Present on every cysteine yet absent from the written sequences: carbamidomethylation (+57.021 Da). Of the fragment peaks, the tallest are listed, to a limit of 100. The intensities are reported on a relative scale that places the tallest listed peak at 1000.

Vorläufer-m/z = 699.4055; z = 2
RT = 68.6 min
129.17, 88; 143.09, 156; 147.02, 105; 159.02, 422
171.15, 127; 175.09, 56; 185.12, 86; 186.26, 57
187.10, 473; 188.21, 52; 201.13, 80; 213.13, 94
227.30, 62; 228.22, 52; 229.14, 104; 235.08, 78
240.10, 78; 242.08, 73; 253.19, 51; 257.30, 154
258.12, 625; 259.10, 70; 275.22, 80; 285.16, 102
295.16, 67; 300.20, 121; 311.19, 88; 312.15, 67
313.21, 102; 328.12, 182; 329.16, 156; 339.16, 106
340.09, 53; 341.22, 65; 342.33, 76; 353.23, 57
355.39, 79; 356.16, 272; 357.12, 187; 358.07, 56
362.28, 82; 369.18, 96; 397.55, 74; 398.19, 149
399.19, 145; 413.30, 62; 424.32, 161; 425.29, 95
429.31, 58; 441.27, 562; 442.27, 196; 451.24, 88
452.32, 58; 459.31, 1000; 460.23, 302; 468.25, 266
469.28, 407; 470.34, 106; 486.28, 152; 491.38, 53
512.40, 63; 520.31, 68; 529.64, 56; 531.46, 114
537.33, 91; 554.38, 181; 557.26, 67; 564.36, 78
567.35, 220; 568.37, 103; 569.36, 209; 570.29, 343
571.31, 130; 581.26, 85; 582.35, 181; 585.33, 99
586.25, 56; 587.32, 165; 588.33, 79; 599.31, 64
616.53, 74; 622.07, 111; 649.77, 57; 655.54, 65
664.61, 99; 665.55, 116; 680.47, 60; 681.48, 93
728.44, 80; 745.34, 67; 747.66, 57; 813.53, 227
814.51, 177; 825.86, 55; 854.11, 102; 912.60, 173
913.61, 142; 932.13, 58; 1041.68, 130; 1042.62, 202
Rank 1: SVAVEVLLQPSQK (99%)
Modifications: none
Error: +2.8 ppm
Matched intensity: 45%
Bonds covered: 10 of 12
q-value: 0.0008
Precursor neutral mass: 1396.796 Da
Ions assigned: y4 at 459.31; b3 at 258.12; y4-H2O at 441.27; b2 at 187.10; a2 at 159.02; y5-NH3 at 570.29; y4 M+1 at 460.23; b5-H2O at 468.25; y7 at 813.53; b6-H2O at 567.35; y5-H2O at 569.36; y8 at 912.60; y5 at 587.32; b5 at 486.28; y9 at 1041.68; y5-NH3 M+1 at 571.31; b4-H2O at 339.16; y1 at 147.02; b6-H2O M+1 at 568.37; b6 at 585.33; y3 at 362.28; y2 at 275.22; y5 M+1 at 588.33; b3-H2O at 240.10; b7-H2O at 680.47

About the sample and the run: Species listed for the study: Rhizobium sp. Leaf68 and Sphingomonas sp. Leaf257. For digestion, trypsin was used. Instrument and fragmentation method: Orbitrap Fusion, HCD. Fragment tolerance: 0.5 m/z.